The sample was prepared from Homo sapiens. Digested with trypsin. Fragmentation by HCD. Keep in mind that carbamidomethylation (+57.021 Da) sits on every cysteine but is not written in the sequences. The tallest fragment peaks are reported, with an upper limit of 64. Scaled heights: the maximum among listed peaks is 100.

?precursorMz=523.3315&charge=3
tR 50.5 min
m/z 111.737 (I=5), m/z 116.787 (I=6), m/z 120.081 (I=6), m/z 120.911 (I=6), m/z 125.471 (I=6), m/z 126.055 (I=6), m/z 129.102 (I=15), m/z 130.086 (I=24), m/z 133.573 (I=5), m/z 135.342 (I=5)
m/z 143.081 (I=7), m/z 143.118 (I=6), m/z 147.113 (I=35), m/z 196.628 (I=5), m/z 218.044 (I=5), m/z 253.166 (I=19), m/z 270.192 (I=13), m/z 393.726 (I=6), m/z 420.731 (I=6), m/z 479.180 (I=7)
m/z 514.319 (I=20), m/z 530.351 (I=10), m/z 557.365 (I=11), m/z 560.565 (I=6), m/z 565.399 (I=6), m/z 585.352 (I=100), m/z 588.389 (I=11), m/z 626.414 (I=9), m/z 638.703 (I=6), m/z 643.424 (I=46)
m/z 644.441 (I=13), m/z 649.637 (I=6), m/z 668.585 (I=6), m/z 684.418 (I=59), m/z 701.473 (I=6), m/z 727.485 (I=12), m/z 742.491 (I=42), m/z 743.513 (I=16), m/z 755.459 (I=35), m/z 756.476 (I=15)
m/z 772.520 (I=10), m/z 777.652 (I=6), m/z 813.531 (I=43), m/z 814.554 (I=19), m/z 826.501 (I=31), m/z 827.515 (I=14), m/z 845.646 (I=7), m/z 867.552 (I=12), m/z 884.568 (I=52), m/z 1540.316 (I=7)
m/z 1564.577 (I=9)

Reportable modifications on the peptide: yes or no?
None.

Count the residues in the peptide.
Peptide length = 14 residues.

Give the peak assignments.
147.113 [y1], 643.424 [y5], 742.491 [y6], 813.531 [y7], 884.568 [y8], 270.192 [b2], 514.319 [b4], 585.352 [b5], 684.418 [b6], 755.459 [b7], 826.501 [b8], 129.102 [y1-H2O], 130.086 [y1-NH3], 867.552 [y8-NH3], 253.166 [b2-NH3], 143.081 [internal-AA], 120.081 [immonium F]

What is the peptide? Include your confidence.
IRPFAVAAVLRNIK
Reliability: high, 99%

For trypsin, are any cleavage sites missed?
1 altogether: after R11.